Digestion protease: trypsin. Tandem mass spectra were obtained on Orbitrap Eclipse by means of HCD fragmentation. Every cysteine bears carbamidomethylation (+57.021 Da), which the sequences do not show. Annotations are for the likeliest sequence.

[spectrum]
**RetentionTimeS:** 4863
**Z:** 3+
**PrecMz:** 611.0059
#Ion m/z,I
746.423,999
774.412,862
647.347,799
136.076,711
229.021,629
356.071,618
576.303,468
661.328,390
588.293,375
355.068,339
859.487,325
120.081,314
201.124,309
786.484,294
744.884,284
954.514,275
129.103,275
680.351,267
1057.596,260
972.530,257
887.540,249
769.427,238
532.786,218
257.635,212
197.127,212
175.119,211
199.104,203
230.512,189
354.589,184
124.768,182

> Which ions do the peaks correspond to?
y1 +R 175.119
y5 576.303
y6 +A 647.347
y7 +V 746.423
y8 +I 859.487
y10 +PT 1057.596
b4++ 257.635
b5 +F 661.328
b6 +I 774.412
b8-H2O 954.514
F immonium 120.081

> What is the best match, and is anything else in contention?
1. LRDEFIPTIVASSNLR (99%)

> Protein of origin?
NACHT and WD repeat domain-containing protein 2 (NWD2, Q9ULI1), residues 301 to 316.

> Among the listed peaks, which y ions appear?
y1, y5, y6, y7, y8 and y10.